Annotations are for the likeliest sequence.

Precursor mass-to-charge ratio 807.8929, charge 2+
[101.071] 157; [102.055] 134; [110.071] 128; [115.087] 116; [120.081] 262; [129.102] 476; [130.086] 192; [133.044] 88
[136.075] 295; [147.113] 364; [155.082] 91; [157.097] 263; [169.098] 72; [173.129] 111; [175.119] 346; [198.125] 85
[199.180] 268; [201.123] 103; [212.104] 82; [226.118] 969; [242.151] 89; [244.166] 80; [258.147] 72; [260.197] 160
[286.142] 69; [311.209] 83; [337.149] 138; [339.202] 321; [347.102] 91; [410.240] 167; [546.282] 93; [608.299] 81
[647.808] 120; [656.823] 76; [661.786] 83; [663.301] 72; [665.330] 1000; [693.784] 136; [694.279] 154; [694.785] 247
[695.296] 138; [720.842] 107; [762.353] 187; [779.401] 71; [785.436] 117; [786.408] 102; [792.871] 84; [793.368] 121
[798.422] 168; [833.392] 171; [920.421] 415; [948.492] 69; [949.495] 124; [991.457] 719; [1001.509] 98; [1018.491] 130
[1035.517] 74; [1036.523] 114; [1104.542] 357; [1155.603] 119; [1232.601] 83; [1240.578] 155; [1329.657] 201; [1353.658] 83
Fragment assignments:
175.119  y1
546.282  y4
762.353  y6
833.392  y7
920.421  y8
991.457  y9
1104.542  y10
1329.657  y12
665.330  y12^2
157.097  b1
286.142  b2
720.842  b13^2
656.823  y12-17^2
129.102  a1
258.147  a2
198.125  int(PQ-28)
226.118  int(PQ)
242.151  int(QI)
339.202  int(PQI)
410.240  int(PQIA)
101.071  immonium Q
102.055  immonium E
110.071  immonium H
136.075  immonium Y
Rank 1: [Carbamyl]-LEPQIASASEYAHR (0.99)
Mods: carbamylation on the N-terminus; Calculated mass: 1613.7798 Da; Share of listed intensity explained: 58%; From protein: Perilipin-3 (PLIN3, O60664); Protein's organism: Homo sapiens; Residues whose order the peaks leave open: P3-Q4, S9-E10, Y11-H13

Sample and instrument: organism=Homo sapiens. Sample conditions: material: cell line; strain: TYKNUCP. Protein digestion was performed with trypsin. Tandem mass spectra were obtained by HCD.